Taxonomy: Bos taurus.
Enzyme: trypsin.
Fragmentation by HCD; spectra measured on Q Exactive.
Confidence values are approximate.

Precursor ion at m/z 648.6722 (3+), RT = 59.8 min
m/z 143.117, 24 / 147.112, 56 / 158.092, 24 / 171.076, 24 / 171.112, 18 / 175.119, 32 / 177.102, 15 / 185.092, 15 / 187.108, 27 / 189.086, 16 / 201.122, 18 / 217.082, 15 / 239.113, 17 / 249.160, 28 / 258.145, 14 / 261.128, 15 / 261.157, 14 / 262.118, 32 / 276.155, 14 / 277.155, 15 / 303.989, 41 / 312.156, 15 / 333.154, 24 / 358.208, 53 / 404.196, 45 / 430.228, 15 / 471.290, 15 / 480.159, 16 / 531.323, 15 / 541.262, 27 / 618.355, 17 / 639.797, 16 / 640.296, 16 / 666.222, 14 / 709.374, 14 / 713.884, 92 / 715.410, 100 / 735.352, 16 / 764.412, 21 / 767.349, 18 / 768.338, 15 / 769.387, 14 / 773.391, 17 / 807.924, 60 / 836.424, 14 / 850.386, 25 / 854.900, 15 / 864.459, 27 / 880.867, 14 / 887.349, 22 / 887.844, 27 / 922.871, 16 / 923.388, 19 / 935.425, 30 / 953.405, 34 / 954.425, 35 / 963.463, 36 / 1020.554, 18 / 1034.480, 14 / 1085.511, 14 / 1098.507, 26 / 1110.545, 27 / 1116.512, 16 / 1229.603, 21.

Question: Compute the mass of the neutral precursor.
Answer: 1942.995 Da, calculated as (m/z − 1.00728) × 3.

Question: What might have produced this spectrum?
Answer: ESLSTPSREEIPSSVLGR, 99%

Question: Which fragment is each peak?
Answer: y1 at 175.119, y5 at 531.323, y6 at 618.355, y7 at 715.410, y7++ at 358.208, y13++ at 713.884, y14++ at 764.412, y15++ at 807.924, y16++ at 864.459, b2 at 217.082, b10 at 1116.512, b11 at 1229.603, y1-NH3 at 158.092, b3-H2O at 312.156, b10-H2O at 1098.507, a2 at 189.086

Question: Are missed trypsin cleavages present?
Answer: Missed sites: 1, after R8.

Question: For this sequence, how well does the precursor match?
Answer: From the calculated m/z, 648.6726, an error of -0.6 ppm follows.

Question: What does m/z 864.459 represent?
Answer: m/z 864.459 is assigned as y16++, that is, the last 16 residues (LSTPSREEIPSSVLGR), charge 2+.